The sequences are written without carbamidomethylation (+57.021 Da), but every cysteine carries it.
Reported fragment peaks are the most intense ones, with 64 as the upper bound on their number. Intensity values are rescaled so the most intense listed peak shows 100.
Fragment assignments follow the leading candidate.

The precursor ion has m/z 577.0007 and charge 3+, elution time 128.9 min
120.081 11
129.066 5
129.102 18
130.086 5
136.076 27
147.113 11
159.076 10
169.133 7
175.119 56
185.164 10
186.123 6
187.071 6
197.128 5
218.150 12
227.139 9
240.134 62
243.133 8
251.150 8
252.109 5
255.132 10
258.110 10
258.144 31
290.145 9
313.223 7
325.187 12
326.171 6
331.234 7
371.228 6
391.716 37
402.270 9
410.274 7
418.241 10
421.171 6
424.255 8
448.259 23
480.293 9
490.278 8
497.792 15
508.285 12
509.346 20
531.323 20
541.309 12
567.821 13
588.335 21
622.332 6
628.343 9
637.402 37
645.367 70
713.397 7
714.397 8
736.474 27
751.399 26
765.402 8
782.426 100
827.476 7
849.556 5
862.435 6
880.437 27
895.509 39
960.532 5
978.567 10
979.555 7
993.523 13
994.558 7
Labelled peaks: {"147.113": "y1 +K", "218.150": "y2 +A", "331.234": "y3 +I", "402.270": "y4 +A", "588.335": "y6 +GE", "751.399": "y7 +Y", "880.437": "y8 +E", "993.523": "y9 +L", "313.223": "b3 +KLA", "410.274": "b4 +P", "509.346": "b5 +V", "637.402": "b6 +Q", "736.474": "b7 +V", "849.556": "b8 +L", "129.102": "y1-18", "130.086": "y1-17", "862.435": "y8-18", "197.128": "b4-17^2", "258.110": "internal-GEA", "325.187": "internal-PVQ", "421.171": "internal-YGEA", "424.255": "internal-PVQV", "136.076": "immonium Y"}
Potential peptides:
* KLAPVQVLEYGEAIAK | 99%
Modifications: none | Molecular formula: C80H133N19O23 | Precursor mass error: -1.1 ppm | Cleavages seen: 12 of 15 | Organism: Mus musculus | Stretches of unproven order: K1-A3, G11-E12

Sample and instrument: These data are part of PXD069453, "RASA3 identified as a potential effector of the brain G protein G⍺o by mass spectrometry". Sample origin: Mus musculus. Whole brain lysate pretreated with GDP or GTPγS; anti-Gαo or control IgG crosslinked-bead IP; short SDS-PAGE gel plug, in-gel trypsin digestion; nanoACQUITY UPLC C18, Q Exactive Plus DDA HCD. Sample conditions: material: whole brain lysate immunoprecipitate; treatment: control IgG IP; extract: gel plug in-gel tryptic digest. Proteolytic enzyme: trypsin. Measurements were performed with Q Exactive Plus as the instrument.